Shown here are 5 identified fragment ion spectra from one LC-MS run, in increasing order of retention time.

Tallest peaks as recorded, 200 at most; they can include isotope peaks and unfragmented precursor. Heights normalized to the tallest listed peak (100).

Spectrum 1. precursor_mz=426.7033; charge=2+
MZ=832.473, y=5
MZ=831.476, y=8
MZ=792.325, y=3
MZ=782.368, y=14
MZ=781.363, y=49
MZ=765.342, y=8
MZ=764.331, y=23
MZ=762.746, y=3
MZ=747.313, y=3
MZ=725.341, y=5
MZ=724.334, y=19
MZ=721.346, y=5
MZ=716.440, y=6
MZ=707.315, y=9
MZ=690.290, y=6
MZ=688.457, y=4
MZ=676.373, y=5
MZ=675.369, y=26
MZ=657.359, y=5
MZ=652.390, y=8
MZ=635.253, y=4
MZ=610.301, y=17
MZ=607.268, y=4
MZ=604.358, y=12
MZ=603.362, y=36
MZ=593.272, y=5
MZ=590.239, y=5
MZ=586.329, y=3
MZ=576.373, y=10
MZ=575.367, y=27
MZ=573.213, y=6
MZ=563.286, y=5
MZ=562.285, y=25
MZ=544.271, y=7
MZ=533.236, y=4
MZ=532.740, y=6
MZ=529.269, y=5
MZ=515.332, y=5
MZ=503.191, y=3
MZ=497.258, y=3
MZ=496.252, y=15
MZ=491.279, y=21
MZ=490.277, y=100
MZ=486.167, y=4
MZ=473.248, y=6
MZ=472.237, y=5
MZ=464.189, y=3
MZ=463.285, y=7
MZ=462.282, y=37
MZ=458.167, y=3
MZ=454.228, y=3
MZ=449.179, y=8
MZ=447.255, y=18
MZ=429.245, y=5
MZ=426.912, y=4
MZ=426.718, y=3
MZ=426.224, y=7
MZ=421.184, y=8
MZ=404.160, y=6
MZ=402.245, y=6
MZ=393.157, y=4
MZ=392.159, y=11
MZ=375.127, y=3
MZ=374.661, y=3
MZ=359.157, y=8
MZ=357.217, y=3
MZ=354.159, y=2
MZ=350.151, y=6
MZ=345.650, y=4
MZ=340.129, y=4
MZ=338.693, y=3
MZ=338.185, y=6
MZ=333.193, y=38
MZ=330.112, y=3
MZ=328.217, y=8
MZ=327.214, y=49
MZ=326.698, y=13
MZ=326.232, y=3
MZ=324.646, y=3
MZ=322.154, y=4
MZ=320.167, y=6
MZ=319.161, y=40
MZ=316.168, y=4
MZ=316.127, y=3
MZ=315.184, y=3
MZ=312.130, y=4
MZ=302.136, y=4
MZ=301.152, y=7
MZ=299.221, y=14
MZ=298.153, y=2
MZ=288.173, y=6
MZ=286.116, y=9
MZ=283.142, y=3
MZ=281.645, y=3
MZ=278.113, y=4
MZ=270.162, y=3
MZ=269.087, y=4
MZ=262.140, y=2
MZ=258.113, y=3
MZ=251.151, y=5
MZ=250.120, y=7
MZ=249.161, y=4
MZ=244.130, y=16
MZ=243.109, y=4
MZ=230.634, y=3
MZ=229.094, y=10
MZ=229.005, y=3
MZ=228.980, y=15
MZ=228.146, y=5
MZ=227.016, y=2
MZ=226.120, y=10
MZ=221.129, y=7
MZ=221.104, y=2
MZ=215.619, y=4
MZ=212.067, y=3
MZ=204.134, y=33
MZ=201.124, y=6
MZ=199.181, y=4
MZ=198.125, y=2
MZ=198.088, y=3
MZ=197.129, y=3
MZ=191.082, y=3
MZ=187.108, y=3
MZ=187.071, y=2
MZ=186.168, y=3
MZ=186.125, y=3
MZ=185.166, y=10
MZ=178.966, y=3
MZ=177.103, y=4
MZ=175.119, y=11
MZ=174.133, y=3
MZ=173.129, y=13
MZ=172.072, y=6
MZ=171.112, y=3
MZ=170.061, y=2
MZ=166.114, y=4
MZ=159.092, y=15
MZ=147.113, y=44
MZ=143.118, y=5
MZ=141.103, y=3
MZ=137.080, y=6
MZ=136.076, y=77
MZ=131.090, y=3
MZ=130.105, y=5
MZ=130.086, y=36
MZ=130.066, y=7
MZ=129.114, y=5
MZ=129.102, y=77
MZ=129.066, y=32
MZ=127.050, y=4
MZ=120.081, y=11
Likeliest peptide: AGNNYWK
Estimated confidence: very strong
Mods: none; Chemical formula: C39H53N11O11; Calculated monoisotopic mass: 851.3926 Da; Matched intensity: 35%; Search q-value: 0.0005
Annotated peaks: 129.066 is b2; 129.102 is y1-H2O; 130.086 is y1-NH3; 131.090 is y1-NH3 M+1; 136.076 is imm Y; 137.080 is imm Y M+1; 147.113 is y1; 159.092 is imm W; 243.109 is b3; 286.116 is internal GNN; 315.184 is y2-H2O; 316.168 is y2-NH3; 333.193 is y2; 340.129 is b4-NH3; 354.159 is y5-NH3^2+; 392.159 is internal NNY; 449.179 is internal GNNY; 496.252 is y3; 497.258 is y3 M+1; 503.191 is b5-NH3; 593.272 is y4-NH3; 610.301 is y4; 707.315 is y5-NH3; 724.334 is y5; 725.341 is y5 M+1; 764.331 is y6-NH3; 781.363 is y6; 782.368 is y6 M+1

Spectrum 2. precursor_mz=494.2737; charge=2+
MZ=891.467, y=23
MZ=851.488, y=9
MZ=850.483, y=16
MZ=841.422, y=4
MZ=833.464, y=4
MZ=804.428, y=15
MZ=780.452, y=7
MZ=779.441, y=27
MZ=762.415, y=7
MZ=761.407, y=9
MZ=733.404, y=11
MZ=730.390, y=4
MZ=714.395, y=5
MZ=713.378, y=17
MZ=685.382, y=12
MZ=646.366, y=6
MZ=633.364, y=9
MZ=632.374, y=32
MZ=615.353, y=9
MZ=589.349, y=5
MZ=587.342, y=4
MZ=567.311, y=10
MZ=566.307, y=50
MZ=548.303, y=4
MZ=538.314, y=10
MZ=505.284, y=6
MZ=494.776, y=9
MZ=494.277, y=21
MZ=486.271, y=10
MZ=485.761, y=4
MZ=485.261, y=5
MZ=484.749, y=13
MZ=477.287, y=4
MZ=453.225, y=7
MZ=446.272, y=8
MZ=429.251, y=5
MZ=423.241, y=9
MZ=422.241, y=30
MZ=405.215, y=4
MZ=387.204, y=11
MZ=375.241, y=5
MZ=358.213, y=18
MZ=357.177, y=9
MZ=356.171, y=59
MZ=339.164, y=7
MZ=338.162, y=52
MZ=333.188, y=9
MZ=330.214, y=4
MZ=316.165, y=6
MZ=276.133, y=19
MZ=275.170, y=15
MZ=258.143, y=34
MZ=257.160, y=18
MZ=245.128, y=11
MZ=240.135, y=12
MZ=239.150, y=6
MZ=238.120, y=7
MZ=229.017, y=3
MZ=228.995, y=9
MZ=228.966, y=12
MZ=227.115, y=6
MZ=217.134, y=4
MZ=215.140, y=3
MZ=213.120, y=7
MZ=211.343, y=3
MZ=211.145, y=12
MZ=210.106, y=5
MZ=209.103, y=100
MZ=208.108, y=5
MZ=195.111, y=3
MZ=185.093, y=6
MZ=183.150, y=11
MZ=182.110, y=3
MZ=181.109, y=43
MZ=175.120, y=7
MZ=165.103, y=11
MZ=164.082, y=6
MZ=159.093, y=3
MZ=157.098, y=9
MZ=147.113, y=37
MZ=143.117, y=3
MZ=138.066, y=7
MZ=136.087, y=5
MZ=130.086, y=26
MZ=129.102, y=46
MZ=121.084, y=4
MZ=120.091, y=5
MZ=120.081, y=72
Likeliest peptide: HAFPIFQK
Estimated confidence: very strong
Mods: none; Chemical formula: C49H70N12O10; Calculated monoisotopic mass: 986.5338 Da; Matched intensity: 76%; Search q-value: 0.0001
Annotated peaks: 120.081 is imm F; 121.084 is imm F M+1; 129.102 is y1-H2O; 130.086 is y1-NH3; 147.113 is y1; 181.109 is a2; 182.110 is a2 M+1; 183.150 is internal PI-CO; 209.103 is b2; 210.106 is b2 M+1; 211.145 is internal PI; 217.134 is internal FP-CO; 227.115 is b4^2+; 245.128 is internal FP; 257.160 is y2-H2O; 258.143 is y2-NH3; 275.170 is y2; 276.133 is internal FQ; 316.165 is internal AFP; 338.162 is b3-H2O; 339.164 is b3-H2O M+1; 356.171 is b3; 357.177 is b3 M+1; 358.213 is internal FPI; 405.215 is y3-NH3; 422.241 is y3; 423.241 is y3 M+1; 429.251 is internal AFPI; 453.225 is b4; 485.261 is prec-H2O^2+; 485.761 is prec-H2O^2+ M+1; 486.271 is internal PIFQ; 494.277 is prec^2+; 494.776 is prec^2+ M+1; 505.284 is internal FPIF; 538.314 is a5; 548.303 is b5-H2O; 566.307 is b5; 567.311 is b5 M+1; 615.353 is y5-NH3; 632.374 is y5; 685.382 is a6; 713.378 is b6; 779.441 is y6; 833.464 is y7-NH3; 841.422 is b7; 850.483 is y7; 851.488 is y7 M+1

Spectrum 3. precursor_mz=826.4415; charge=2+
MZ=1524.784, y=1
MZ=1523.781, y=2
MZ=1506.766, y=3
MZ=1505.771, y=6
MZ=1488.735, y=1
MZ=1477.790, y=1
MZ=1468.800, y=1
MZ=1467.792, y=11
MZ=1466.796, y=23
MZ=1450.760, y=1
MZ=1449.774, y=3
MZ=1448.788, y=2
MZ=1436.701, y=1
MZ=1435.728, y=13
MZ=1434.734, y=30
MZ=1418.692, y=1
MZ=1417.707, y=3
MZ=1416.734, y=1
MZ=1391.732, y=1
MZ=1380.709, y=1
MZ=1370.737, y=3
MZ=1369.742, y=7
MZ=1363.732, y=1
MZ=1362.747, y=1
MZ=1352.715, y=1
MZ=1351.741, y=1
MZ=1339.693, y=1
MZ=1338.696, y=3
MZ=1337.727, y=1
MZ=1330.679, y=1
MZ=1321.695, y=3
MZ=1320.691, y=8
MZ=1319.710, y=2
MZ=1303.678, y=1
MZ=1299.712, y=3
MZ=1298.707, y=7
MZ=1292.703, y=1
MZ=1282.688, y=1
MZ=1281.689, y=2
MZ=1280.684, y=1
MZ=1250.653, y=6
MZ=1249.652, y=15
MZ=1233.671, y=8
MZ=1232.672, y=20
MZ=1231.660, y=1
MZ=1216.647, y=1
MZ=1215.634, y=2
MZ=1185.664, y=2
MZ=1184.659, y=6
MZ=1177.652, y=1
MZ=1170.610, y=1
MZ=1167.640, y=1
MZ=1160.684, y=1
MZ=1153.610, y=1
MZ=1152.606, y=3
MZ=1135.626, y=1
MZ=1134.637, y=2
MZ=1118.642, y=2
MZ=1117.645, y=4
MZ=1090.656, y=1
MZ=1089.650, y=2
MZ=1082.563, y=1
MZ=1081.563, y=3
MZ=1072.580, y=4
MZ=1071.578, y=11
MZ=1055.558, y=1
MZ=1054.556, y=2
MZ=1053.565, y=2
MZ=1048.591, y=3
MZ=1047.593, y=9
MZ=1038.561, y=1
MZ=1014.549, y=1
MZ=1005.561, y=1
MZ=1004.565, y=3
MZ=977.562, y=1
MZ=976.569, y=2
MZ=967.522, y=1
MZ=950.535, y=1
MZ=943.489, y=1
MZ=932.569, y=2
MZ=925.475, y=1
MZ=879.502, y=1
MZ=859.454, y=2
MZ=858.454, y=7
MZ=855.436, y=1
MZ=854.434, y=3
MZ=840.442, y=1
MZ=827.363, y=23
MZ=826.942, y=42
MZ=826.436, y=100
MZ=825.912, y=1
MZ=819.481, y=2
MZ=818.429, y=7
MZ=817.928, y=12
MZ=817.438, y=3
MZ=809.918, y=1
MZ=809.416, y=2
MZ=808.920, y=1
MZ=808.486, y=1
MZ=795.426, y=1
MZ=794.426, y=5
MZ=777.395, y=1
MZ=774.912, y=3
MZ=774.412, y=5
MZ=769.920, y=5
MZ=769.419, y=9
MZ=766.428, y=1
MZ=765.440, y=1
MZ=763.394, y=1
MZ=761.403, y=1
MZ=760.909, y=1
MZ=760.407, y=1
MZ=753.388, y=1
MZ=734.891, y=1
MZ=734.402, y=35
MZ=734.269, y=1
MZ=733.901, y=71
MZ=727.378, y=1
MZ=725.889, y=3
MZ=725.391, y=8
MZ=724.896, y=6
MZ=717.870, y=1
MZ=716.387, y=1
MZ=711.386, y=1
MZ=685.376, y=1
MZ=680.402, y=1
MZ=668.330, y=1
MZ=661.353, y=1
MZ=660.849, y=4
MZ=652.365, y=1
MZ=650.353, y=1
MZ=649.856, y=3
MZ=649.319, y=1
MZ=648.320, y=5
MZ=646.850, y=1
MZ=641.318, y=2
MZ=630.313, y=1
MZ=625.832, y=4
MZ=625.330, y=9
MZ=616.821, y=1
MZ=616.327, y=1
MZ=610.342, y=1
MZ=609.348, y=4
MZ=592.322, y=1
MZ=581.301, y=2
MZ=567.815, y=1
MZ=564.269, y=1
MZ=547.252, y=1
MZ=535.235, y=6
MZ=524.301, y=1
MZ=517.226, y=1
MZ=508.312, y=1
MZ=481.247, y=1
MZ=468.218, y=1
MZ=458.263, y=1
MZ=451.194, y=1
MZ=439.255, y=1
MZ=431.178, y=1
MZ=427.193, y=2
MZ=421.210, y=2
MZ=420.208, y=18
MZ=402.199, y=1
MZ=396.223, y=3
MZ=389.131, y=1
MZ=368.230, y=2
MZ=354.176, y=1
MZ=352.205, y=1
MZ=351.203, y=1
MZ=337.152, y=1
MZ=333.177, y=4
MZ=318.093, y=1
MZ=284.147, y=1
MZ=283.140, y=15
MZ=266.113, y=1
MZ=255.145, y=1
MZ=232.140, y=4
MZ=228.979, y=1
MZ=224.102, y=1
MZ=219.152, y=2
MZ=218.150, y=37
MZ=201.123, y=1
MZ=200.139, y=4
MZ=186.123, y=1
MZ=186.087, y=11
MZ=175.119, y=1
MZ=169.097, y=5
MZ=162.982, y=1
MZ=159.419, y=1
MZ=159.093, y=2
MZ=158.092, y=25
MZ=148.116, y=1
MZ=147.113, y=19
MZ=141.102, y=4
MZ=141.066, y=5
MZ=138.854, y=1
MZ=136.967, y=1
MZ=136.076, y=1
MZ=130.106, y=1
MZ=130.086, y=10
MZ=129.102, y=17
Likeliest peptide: NAPANLGRPILDSDAK
Estimated confidence: very strong
Mods: none; Chemical formula: C70H118N22O24; Calculated monoisotopic mass: 1650.8689 Da; Matched intensity: 79%; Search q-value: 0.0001
Annotated peaks: 129.102 is y1-H2O; 130.086 is y1-NH3; 130.106 is y1-H2O M+1; 141.102 is internal AP-CO; 147.113 is y1; 148.116 is y1 M+1; 158.092 is a2; 169.097 is internal AP; 186.087 is b2; 200.139 is y2-H2O; 201.123 is y2-NH3; 218.150 is y2; 219.152 is y2 M+1; 255.145 is a3; 266.113 is b3-NH3; 283.140 is b3; 318.093 is internal DSD; 333.177 is y3; 337.152 is b4-NH3; 354.176 is b4; 389.131 is internal DSDA; 396.223 is internal PANL; 402.199 is y4-H2O; 420.208 is y4; 421.210 is y4 M+1; 431.178 is internal LDSD; 439.255 is internal PILD; 451.194 is b5-NH3; 468.218 is b5; 517.226 is y5-H2O; 535.235 is y5; 581.301 is b6; 609.348 is internal PANLGR; 630.313 is y6-H2O; 648.320 is y6; 649.319 is y6 M+1; 649.856 is y12^2+; 650.353 is y12^2+ M+1; 685.376 is y13^2+; 717.870 is b14^2+; 724.896 is y14-H2O^2+; 725.391 is y14-NH3^2+; 725.889 is y14-NH3^2+ M+1; 733.901 is y14^2+; 734.402 is y14^2+ M+1; 753.388 is b15^2+; 760.407 is y15-H2O^2+; 760.909 is y15-NH3^2+; 766.428 is a8; 769.419 is y15^2+; 769.920 is y15^2+ M+1; 777.395 is b8-NH3; 794.426 is b8; 795.426 is b8 M+1; 817.438 is prec-H2O^2+; 817.928 is prec-NH3^2+; 818.429 is prec-NH3^2+ M+1; 826.436 is prec^2+; 826.942 is prec^2+ M+1; 840.442 is y8-H2O; 858.454 is y8; 859.454 is y8 M+1; 976.569 is a10; 1004.565 is b10; 1005.561 is b10 M+1; 1014.549 is y9; 1053.565 is y10-H2O; 1054.556 is y10-NH3; 1055.558 is y10-NH3 M+1; 1071.578 is y10; 1072.580 is y10 M+1; 1089.650 is a11; 1090.656 is a11 M+1; 1117.645 is b11; 1118.642 is b11 M+1; 1167.640 is y11-NH3; 1184.659 is y11; 1185.664 is y11 M+1; 1232.672 is b12; 1233.671 is b12 M+1; 1280.684 is y12-H2O; 1281.689 is y12-NH3; 1282.688 is y12-NH3 M+1; 1298.707 is y12; 1299.712 is y12 M+1; 1319.710 is b13; 1351.741 is y13-H2O; 1352.715 is y13-NH3; 1369.742 is y13; 1370.737 is y13 M+1; 1417.707 is b14-NH3; 1434.734 is b14; 1435.728 is b14 M+1; 1448.788 is y14-H2O; 1449.774 is y14-NH3; 1466.796 is y14; 1467.792 is y14 M+1; 1468.800 is y14 M+2; 1488.735 is b15-NH3; 1505.771 is b15; 1506.766 is b15 M+1

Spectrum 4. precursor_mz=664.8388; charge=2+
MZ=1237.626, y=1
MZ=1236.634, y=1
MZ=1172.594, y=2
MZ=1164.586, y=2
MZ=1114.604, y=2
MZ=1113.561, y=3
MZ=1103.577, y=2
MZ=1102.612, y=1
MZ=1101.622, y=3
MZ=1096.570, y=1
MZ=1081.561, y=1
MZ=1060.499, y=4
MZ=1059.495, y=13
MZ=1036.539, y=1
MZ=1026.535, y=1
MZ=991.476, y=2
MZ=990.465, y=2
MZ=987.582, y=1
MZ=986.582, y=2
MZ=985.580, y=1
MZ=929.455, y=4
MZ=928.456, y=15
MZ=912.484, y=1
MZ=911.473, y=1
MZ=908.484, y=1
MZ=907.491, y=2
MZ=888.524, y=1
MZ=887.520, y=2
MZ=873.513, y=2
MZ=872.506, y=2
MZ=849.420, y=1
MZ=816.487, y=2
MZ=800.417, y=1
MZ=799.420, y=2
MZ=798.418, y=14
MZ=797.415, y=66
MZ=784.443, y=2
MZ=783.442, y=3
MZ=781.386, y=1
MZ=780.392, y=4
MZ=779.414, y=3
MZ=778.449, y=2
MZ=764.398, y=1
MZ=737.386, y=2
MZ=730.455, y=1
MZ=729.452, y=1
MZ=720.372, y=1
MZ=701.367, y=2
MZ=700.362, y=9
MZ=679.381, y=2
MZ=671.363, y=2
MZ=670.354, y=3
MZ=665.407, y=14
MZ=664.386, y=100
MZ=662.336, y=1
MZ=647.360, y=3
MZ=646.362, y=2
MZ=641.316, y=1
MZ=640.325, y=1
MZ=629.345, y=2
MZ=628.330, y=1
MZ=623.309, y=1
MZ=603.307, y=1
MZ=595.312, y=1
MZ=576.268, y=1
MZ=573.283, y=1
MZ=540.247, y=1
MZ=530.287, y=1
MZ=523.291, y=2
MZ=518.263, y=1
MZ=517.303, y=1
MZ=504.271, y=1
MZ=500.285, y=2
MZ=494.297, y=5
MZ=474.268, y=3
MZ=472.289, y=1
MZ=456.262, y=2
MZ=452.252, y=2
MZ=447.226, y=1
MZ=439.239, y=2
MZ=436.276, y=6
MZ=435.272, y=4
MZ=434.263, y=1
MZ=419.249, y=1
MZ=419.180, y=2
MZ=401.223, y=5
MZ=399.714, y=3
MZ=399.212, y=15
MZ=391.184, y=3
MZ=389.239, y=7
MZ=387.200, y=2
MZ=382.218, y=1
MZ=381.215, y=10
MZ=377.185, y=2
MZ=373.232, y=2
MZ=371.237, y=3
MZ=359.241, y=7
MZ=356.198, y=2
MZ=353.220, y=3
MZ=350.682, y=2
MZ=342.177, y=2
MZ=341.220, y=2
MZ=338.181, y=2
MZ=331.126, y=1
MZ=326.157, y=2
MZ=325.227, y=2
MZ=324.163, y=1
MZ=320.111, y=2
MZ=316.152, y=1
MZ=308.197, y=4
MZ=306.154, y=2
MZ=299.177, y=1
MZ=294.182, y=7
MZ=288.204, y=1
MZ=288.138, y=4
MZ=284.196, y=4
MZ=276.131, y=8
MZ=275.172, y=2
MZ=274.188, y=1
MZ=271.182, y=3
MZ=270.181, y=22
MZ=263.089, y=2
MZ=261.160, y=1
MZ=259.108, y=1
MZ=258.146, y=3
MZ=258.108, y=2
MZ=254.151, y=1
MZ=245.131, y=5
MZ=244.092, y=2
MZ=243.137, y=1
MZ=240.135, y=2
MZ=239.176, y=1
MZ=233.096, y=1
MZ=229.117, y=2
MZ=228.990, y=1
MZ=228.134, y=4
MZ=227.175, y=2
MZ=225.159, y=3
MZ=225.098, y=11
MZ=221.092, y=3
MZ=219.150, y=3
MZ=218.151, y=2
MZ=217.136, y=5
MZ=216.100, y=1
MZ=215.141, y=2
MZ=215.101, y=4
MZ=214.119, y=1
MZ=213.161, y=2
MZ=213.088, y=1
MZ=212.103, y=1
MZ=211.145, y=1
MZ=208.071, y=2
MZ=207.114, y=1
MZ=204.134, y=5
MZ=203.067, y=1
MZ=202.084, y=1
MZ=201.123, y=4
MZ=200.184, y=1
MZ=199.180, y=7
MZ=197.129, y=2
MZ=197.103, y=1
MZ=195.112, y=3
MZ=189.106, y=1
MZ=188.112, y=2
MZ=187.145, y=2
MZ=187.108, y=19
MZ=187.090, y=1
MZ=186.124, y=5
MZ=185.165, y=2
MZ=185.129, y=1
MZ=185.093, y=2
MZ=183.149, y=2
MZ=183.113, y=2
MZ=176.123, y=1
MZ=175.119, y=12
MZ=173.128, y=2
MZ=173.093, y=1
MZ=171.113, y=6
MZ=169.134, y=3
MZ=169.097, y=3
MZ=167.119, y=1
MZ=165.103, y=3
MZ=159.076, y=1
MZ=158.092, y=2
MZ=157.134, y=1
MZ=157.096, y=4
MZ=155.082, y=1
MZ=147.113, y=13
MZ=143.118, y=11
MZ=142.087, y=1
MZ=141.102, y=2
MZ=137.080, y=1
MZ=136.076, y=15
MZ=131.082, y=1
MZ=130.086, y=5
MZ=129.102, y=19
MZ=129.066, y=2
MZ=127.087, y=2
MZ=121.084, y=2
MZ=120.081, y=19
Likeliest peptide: GVIMMPPEDALR
Estimated confidence: very strong
Mods: none; Chemical formula: C57H97N15O17S2; Calculated monoisotopic mass: 1327.6628 Da; Matched intensity: 30%; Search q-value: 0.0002
Annotated peaks: 129.102 is a2; 157.096 is b2; 158.092 is y1-NH3; 175.119 is y1; 176.123 is y1 M+1; 270.181 is b3; 271.182 is b3 M+1; 288.204 is y2; 350.682 is y6^2+; 359.241 is y3; 399.212 is y7^2+; 399.714 is y7^2+ M+1; 401.223 is b4; 474.268 is y4; 603.307 is y5; 700.362 is y6; 701.367 is y6 M+1; 780.392 is y7-NH3; 797.415 is y7; 798.418 is y7 M+1; 799.420 is y7 M+2; 800.417 is y7 M+3; 928.456 is y8; 929.455 is y8 M+1; 1059.495 is y9; 1060.499 is y9 M+1

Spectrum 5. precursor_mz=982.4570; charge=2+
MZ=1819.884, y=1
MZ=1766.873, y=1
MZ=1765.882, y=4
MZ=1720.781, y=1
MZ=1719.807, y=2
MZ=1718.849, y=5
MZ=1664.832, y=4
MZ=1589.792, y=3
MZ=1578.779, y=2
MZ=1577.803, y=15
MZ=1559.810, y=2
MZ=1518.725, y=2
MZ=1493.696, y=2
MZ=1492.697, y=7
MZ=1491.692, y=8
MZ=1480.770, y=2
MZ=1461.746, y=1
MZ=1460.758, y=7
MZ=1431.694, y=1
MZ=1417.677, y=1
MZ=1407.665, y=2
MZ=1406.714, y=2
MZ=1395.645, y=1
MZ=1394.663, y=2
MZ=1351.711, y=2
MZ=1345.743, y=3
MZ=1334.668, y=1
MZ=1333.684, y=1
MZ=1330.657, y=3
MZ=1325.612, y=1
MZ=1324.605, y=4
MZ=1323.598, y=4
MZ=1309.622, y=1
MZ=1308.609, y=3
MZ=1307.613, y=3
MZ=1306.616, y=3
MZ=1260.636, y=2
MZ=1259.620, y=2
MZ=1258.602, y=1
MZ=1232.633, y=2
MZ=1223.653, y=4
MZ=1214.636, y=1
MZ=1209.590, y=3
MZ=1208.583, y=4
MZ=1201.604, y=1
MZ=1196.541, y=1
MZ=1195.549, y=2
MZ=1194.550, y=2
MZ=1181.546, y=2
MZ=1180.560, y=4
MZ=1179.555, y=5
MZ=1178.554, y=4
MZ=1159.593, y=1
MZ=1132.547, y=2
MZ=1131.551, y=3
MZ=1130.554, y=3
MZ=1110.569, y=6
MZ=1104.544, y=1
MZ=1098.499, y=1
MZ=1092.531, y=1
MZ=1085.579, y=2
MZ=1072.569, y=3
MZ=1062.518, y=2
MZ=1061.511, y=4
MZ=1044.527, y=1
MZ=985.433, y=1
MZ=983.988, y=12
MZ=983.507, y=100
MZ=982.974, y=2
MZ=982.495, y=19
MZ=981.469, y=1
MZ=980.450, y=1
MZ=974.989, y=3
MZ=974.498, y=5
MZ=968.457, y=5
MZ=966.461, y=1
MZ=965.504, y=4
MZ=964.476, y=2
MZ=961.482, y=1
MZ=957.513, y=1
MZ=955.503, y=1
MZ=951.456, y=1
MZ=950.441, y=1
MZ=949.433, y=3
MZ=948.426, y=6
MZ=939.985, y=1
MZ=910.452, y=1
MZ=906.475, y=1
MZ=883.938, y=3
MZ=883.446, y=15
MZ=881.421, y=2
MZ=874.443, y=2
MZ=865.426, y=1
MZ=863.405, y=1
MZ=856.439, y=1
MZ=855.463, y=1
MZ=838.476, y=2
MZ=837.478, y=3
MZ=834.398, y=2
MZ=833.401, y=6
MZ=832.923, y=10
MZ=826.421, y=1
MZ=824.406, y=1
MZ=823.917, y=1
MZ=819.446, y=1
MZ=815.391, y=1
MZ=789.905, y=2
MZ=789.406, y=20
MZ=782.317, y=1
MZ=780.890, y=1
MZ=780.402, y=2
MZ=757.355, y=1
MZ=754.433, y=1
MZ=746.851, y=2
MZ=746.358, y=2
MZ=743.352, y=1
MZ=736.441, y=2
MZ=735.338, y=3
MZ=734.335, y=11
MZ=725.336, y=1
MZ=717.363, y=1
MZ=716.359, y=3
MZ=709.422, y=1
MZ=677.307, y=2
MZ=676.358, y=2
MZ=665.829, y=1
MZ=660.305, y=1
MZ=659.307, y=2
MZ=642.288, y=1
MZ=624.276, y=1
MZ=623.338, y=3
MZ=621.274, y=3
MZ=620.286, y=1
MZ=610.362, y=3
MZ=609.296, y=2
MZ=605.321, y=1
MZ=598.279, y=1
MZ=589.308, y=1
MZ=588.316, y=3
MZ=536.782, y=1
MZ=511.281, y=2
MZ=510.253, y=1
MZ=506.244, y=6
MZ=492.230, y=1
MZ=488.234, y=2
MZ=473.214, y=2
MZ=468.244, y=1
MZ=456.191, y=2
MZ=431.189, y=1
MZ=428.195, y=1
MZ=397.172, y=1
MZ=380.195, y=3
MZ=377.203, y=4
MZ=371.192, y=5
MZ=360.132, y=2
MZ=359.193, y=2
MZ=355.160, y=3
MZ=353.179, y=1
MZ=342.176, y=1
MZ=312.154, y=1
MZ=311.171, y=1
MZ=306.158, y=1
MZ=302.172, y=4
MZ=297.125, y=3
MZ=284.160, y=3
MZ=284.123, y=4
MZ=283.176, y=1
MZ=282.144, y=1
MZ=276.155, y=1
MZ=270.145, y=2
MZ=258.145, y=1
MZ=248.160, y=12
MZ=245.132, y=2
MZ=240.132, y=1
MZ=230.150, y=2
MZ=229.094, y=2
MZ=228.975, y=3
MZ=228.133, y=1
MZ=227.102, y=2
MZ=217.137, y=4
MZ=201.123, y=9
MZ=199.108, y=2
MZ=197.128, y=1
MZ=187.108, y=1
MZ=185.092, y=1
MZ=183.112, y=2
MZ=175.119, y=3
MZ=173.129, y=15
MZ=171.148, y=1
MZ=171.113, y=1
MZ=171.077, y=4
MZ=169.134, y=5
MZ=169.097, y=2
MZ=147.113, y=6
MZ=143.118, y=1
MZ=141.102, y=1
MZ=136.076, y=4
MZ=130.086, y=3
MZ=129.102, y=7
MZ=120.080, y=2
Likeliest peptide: LMGGNPADFLDVGGGADTEK
Estimated confidence: strong
Lower-ranked matches: LMGGNPADFLDVGGGADETK (very weak)
The peaks leave doubt about the order of one residue pair.
Mods: none; Chemical formula: C83H130N22O31S; Calculated monoisotopic mass: 1962.8993 Da; Matched intensity: 20%; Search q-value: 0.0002
Annotated peaks (top candidate): 120.080 is imm F; 129.102 is y1-H2O; 130.086 is y1-NH3; 147.113 is y1; 217.137 is a2; 229.094 is internal GGN; 245.132 is b2; 258.145 is y2-H2O; 276.155 is y2; 284.123 is internal PAD; 359.193 is y3-H2O; 360.132 is internal MGGN; 377.203 is y3; 456.191 is b5-NH3; 473.214 is b5; 492.230 is y4; 620.286 is y6; 624.276 is b7-NH3; 659.307 is y7-H2O; 660.305 is y7-H2O M+1; 677.307 is y7; 734.335 is y8; 735.338 is y8 M+1; 746.358 is y15^2+; 815.391 is y9-H2O; 833.401 is y9; 834.398 is y9 M+1; 948.426 is y10; 949.433 is y10 M+1; 950.441 is y10 M+2; 1061.511 is y11; 1062.518 is y11 M+1; 1208.583 is y12; 1209.590 is y12 M+1; 1323.598 is y13; 1324.605 is y13 M+1; 1325.612 is y13 M+2; 1394.663 is y14; 1491.692 is y15; 1492.697 is y15 M+1; 1493.696 is y15 M+2; 1719.807 is y18

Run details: Enzyme used for proteolysis: trypsin. The instrument in this experiment was Orbitrap Exploris 480; ions were fragmented by HCD.